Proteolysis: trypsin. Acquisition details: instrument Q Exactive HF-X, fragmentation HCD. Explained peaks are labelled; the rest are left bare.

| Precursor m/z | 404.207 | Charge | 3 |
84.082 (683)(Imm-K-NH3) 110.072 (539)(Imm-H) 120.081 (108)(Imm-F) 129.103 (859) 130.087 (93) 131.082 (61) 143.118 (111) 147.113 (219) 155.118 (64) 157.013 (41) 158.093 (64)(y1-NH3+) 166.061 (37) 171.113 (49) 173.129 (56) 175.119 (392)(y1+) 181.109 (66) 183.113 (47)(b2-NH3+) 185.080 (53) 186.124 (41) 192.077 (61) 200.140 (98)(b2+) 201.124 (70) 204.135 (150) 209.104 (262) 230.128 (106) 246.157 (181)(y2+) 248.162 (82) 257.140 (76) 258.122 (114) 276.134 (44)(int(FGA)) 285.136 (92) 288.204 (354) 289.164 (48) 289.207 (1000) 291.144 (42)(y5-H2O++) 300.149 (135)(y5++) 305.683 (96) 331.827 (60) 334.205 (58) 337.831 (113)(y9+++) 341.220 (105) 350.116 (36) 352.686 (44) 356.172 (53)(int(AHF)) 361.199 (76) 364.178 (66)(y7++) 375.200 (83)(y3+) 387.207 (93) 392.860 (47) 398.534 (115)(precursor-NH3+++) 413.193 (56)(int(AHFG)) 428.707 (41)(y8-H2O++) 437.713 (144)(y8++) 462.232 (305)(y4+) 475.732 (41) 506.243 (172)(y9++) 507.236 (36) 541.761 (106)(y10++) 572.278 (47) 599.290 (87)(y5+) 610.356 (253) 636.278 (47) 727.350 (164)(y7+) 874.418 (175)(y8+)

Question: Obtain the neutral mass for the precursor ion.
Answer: 1209.599 Da, the result of (m/z minus 1.00728) times 3.

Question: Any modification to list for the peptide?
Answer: No, nothing to report.

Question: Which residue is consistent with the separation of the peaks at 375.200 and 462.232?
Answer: Spacing 87.032 -> serine (S), residue mass 87.032.

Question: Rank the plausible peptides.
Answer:
* KAHFGAHSEAR (prob. 99%)